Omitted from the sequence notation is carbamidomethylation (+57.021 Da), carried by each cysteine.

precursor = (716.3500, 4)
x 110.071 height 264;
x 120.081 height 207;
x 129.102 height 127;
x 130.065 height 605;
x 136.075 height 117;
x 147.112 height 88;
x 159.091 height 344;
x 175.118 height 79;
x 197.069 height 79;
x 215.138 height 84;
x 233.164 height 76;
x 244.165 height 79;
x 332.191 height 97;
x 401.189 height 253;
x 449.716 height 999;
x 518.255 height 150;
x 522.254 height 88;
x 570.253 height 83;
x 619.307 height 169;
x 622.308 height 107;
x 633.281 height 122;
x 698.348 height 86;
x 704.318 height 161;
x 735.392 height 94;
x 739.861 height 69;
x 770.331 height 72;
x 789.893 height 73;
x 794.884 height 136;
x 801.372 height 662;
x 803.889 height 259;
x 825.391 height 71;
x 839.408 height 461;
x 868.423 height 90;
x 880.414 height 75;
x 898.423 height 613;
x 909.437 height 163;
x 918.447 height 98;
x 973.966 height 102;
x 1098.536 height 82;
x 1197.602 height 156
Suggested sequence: FLSHHLAEYVHGSQAWTPPADGEGAGK (probable)
Modifications: none | Formula: C129H184N36O39 | Theoretical neutral mass: 2861.3521 Da | Share of listed intensity explained: 75% | Protein match: Tripartite motif-containing protein 44 (TRIM44, Q96DX7) | Protein positions: 52-78 | Species: Homo sapiens | Order not shown by the fragments: F1-H5, A7-Y9, H11-S13, W16-T17, G22-E23, G24-G26
Fragment ions: 449.716 is y10++, 801.372 is y9, 898.423 is y10, 839.408 is b15++, 159.091 is Imm-W, 110.071 is Imm-H, 803.889 is b14++, 401.189 is y9++, 120.081 is Imm-F, 704.318 is y8, 1197.602 is b10, 518.255 is y6, 794.884 is b14-H2O++, 129.102 is y1-H2O, 633.281 is y7, 136.075 is Imm-Y, 622.308 is b5, 973.966 is b17-H2O++, 332.191 is y4, 735.392 is b6, 147.112 is y1, 1098.536 is b9, 233.164 is a2, 880.414 is y10-H2O, 739.861 is b13++

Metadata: The material is from Homo sapiens. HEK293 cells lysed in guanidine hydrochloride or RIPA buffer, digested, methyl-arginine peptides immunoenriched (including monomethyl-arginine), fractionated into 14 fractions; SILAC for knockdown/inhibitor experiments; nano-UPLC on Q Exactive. Recorded for this sample: strain: HEK293; material: cells; extract: total proteome; method: SILAC labelling; fraction: 03. The digest was prepared with trypsin. Fragmented using HCD.